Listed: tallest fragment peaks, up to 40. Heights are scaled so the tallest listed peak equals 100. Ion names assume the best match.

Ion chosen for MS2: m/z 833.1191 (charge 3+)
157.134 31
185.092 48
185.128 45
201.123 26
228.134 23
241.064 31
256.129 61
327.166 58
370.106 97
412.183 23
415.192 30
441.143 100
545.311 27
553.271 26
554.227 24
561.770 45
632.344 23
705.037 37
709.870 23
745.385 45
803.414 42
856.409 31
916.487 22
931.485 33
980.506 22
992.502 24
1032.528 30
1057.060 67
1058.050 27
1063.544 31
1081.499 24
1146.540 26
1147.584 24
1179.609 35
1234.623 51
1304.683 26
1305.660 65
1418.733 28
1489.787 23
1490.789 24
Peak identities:
mz,ion
553.271,y4
803.414,y6 +HL
916.487,y7 +I
1147.584,y10 +GSS
1234.623,y11 +S
1305.660,y12 +A
1418.733,y13 +L
709.870,y13++
1489.787,y14 +A
745.385,y14++
1057.060,y20++
185.128,b2 +LA
157.134,a2
412.183,internal PN[Deamidated]AQ
1490.789,y14 isotope
Sequences that fit: {"LALSPN[Deamidated]AQVLALASGSSIHLYNTR": "weak", "LALSPNAQ[Deamidated]VLALASGSSIHLYNTR": "weak"}
The doubt is over which residue is modified.
From protein: Transducin beta-like protein 2 (TBL2, Q9Y4P3) | Taxon: Homo sapiens | Measured neutral mass: 2496.335 Da

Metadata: The sample derives from Homo sapiens. Sample details: strain: NB4; material: cells; medium: RPMI-1640; method: label-free nanoLC-MS/MS, Q Exactive, Top10 HCD. Protein digestion was performed with trypsin. Fragmentation: HCD.